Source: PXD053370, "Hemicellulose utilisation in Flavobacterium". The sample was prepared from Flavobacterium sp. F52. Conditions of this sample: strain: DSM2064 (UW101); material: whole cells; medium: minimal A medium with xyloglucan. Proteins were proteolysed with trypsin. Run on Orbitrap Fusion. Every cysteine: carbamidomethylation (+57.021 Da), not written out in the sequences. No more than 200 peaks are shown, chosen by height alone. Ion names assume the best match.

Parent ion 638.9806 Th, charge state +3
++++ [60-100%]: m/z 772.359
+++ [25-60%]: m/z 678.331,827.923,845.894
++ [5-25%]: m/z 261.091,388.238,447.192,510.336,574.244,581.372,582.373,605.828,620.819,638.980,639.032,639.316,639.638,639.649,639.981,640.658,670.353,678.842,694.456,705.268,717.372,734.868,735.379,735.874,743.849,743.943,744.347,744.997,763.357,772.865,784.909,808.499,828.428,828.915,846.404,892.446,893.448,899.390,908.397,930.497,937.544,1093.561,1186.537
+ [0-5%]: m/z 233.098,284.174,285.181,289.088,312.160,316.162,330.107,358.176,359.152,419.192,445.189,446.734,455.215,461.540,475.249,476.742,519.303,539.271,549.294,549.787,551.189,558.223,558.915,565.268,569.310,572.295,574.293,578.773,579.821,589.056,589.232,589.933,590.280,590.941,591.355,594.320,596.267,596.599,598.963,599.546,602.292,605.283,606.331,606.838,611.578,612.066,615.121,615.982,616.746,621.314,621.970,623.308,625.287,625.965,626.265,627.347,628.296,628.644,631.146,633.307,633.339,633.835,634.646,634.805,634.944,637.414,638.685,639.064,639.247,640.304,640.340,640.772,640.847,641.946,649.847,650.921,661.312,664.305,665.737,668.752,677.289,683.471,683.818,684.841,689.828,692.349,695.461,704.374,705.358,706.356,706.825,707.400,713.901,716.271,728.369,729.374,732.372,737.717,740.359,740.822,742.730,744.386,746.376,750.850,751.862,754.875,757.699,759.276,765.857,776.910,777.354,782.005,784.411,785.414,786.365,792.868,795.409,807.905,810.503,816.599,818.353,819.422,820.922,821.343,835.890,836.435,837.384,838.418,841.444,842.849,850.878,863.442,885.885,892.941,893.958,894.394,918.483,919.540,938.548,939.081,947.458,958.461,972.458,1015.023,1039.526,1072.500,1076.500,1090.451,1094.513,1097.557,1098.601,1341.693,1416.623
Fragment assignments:
m/z 284.174: y2 +HK
m/z 510.336: y4 +LI
m/z 581.372: y5 +A
m/z 694.456: y6 +I
m/z 808.499: y7 +N
m/z 937.544: y8 +E
m/z 1097.557: y9 +C
m/z 549.294: y9++
m/z 605.828: y10++ +L
m/z 670.353: y11++ +E
m/z 734.868: y12++ +E
m/z 784.411: y13++ +V
m/z 827.923: y14++ +S
m/z 892.446: y15++ +E
m/z 261.091: b2 +ME
m/z 447.192: b4 +SV
m/z 705.268: b6 +EE
m/z 818.353: b7 +L
m/z 919.540: y8-H2O
m/z 819.422: y14-NH3++
m/z 330.107: b3-H2O
m/z 558.223: b5-H2O
m/z 233.098: a2
m/z 419.192: a4
m/z 633.307: precursor-NH3+++
m/z 638.980: precursor+++
m/z 445.189: int. ESVE
m/z 582.373: y5 M+1
m/z 606.331: y10++ M+1
m/z 695.461: y6 M+1
m/z 828.428: y14++ M+1
m/z 892.941: y15++ M+1
m/z 893.448: y15++ M+2
m/z 938.548: y8 M+1
Proposed sequence: MESVEELCENIALIHK
Certainty: 0.99
Theoretical neutral mass: 1913.9227 Da
Explained intensity: 21%